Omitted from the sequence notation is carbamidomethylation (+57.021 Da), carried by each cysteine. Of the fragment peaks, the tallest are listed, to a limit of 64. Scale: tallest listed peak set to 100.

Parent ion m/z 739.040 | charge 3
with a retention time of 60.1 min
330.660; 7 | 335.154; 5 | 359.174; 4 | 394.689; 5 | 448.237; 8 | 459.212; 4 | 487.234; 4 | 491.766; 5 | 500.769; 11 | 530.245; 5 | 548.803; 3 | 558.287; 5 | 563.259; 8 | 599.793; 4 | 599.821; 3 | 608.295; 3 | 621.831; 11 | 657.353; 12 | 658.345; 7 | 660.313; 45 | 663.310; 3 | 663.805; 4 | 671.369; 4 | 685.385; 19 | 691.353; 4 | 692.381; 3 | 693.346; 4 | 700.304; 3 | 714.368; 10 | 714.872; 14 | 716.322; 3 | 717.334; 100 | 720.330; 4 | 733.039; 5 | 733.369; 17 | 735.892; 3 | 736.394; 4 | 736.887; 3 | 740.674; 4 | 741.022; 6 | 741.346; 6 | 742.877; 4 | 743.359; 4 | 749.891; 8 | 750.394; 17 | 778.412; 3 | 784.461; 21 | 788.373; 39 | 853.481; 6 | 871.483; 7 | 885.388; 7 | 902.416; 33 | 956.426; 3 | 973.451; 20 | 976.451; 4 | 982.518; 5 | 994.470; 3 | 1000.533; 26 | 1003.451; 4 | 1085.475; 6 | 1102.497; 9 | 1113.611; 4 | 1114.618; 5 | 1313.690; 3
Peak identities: {"y2": 335.154, "y3": 448.237, "y4": 563.259, "y5": 660.313, "y5^2": 330.660, "y6": 717.334, "y6^2": 359.174, "y7": 788.373, "y7^2": 394.689, "y8": 902.416, "y9": 973.451, "y9^2": 487.234, "y10": 1102.497, "y11^2": 608.295, "y13^2": 716.322, "b6": 685.385, "b7": 784.461, "b8": 871.483, "b9": 1000.533, "b9^2": 500.769, "b10": 1113.611, "b11^2": 621.831, "b12": 1313.690, "b12^2": 657.353, "b13^2": 714.368, "b14^2": 749.891, "b15^2": 778.412, "y6-17": 700.304, "y8-17": 885.388, "y9-17": 956.426, "y10-17": 1085.475, "y12-18^2": 663.805, "b8-18": 853.481, "b9-18": 982.518, "b9-18^2": 491.766, "b10-17^2": 548.803, "prec-18^3": 733.039, "prec-17^3": 733.369, "int(SEIE)": 459.212, "b13^2+i": 714.872, "b10+i": 1114.618}
Ranking: {"IKNESLVSEIEANAGPDICR": "almost certain, 99%"}
Modifications: only the fixed ones
Molecular formula: C92H155N27O34S
Theoretical neutral mass: 2214.0950 Da
Matched intensity: 83%
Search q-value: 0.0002
Neutral mass: 2214.098 Da
Termini: one end was not made by the enzyme

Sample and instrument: The sample is from Adineta vaga. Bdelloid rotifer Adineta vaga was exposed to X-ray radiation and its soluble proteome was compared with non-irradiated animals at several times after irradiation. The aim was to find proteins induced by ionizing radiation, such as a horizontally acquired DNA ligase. Recorded for this sample: material: whole animal soluble protein extract. Protein cleavage by trypsin. The experiment used timsTOF Pro as its mass spectrometer.